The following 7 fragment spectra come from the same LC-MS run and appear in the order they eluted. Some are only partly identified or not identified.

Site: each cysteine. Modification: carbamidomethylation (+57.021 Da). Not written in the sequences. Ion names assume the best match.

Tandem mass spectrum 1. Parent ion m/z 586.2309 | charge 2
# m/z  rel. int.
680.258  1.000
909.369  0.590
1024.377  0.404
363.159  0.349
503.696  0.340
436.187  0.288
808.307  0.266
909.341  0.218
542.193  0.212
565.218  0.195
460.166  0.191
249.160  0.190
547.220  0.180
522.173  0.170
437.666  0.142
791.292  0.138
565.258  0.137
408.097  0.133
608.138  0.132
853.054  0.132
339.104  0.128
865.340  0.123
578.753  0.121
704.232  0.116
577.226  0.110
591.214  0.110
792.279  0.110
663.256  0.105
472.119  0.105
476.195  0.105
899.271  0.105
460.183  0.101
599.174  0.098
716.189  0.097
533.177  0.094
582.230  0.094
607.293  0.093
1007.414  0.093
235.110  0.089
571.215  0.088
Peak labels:
235.110	a2
436.187	y3
460.166	internal-DTQD
503.696	y8-H2O++
547.220	y4-H2O
565.218	y4
577.226	precursor-H2O++
680.258	y5
791.292	y6-NH3
808.307	y6
909.369	y7
1024.377	y8
Candidate peptides:
#1 FDTQDECEK (0.99)

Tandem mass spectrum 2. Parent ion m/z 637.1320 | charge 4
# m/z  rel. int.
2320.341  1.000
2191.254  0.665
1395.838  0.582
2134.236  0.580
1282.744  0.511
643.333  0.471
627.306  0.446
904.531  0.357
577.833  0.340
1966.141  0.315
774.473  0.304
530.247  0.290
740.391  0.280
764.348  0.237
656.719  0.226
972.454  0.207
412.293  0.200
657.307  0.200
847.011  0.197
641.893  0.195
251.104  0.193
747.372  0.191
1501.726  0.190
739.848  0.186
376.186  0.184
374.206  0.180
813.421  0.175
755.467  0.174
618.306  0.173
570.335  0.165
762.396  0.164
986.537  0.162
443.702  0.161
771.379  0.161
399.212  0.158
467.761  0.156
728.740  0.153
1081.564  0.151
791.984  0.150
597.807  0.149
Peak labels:
376.186	y3
412.293	b4
577.833	y10++
904.531	y16++
1282.744	y11
1395.838	y12
1966.141	y18
2134.236	y20
2191.254	y21
Candidate peptides:
#1 IIKGPAGTDIALLKLDRPALINDK (0.90)

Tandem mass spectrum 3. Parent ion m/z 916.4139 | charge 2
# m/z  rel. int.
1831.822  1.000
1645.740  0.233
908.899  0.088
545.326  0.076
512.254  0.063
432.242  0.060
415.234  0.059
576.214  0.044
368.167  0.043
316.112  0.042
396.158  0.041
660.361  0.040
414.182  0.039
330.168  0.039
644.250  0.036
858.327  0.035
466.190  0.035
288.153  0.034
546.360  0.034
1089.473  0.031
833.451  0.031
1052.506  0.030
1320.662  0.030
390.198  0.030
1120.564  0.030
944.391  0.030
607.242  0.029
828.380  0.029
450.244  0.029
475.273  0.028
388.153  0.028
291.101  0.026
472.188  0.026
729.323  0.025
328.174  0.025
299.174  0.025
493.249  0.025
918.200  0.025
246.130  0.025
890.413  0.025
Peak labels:
432.242	y4
512.254	b4
545.326	y5
660.361	y6
1645.740	y15
1831.822	precursor
Candidate peptides:
#1 WPEVDDDSIDDLGEVK (0.90)

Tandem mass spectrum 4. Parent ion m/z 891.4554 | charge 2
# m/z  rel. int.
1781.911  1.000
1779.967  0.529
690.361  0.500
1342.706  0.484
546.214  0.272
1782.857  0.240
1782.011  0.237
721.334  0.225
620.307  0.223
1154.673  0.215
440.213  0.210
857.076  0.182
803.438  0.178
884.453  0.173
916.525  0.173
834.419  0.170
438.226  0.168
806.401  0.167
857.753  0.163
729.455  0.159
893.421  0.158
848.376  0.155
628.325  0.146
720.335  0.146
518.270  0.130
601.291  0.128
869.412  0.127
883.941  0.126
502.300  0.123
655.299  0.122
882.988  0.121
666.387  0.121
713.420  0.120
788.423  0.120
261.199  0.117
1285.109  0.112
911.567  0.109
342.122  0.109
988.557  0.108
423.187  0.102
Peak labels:
423.187	b4-NH3
440.213	b4
502.300	y4
690.361	y6
803.438	y7
848.376	b8-H2O
916.525	y8
1342.706	y12
1781.911	precursor
Candidate peptides:
#1 EPVNPEEALLGMDLVR (0.90)

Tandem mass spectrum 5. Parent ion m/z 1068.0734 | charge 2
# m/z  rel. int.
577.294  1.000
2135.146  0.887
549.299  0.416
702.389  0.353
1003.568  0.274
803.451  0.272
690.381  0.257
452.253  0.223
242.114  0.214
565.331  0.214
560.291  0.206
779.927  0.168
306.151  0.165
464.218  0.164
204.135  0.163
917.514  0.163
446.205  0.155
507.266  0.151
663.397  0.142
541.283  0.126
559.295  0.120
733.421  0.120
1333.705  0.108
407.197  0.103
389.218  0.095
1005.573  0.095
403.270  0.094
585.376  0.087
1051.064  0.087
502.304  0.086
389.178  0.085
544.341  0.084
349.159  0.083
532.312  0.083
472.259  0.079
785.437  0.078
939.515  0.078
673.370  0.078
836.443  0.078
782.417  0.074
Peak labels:
204.135	y2
242.114	b3-H2O
389.178	b4-H2O
407.197	b4
446.205	b5-H2O
452.253	y4
464.218	b5
549.299	a6
559.295	b6-H2O
565.331	y5
577.294	b6
690.381	b7
702.389	y6
779.927	y14++
785.437	y7-H2O
803.451	b8
1003.568	y9
2135.146	precursor
Candidate peptides:
#1 ASTFGLILDDVSLTHLTFGK (0.99)

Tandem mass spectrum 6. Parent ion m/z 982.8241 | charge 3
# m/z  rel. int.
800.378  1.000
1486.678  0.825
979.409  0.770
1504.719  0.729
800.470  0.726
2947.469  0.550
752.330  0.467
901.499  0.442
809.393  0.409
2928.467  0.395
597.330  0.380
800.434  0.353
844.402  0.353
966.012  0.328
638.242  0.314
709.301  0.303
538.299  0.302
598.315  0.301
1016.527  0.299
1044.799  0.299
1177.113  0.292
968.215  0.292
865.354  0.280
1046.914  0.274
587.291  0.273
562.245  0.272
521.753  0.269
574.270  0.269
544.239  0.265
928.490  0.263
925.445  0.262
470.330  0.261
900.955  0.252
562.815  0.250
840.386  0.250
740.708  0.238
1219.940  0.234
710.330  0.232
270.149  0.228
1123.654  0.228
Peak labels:
638.242	b5
901.499	y9
979.409	b8
1016.527	y10
1486.678	b13-H2O
Candidate peptides:
#1 FMCAQLNNPVLESISIIDTPGILSGEK (0.60)

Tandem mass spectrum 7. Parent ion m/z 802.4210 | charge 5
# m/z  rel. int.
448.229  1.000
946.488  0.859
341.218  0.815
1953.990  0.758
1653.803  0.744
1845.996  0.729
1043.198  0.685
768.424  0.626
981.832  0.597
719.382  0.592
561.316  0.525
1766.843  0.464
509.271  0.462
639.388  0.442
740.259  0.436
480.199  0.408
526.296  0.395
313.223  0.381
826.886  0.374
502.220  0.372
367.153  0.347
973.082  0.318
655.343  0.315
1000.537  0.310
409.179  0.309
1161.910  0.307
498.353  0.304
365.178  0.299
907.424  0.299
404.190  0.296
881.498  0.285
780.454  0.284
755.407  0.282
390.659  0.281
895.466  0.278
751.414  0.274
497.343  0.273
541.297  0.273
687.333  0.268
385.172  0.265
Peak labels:
313.223	a4
341.218	b4
385.172	internal-PEGT
409.179	internal-DHGV
448.229	y4
561.316	y5
639.388	b7
719.382	y7
768.424	b8
881.498	b9
1043.198	y31+++
1161.910	y34+++
1766.843	y17
1845.996	b19
Candidate peptides:
#1 IGGILANELSVDEAALHAAVIAINDAIDHGVPEGTLAAMR (0.90)

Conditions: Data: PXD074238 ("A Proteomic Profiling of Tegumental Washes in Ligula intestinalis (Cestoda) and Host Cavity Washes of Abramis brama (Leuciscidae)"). The study characterises the host–parasite interface between Ligula intestinalis plerocercoids and their fish host, the common bream. Proteomes of tegumental washes from the parasite surface and of body cavity washes from infected and uninfected bream were compared, with each sample run in duplicate. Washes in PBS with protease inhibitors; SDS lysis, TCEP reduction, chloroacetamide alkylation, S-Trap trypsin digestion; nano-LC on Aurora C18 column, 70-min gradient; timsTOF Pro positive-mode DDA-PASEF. The sample: extract: PBS wash with protease inhibitors. For digestion, trypsin was used. Instrument of acquisition: timsTOF Pro.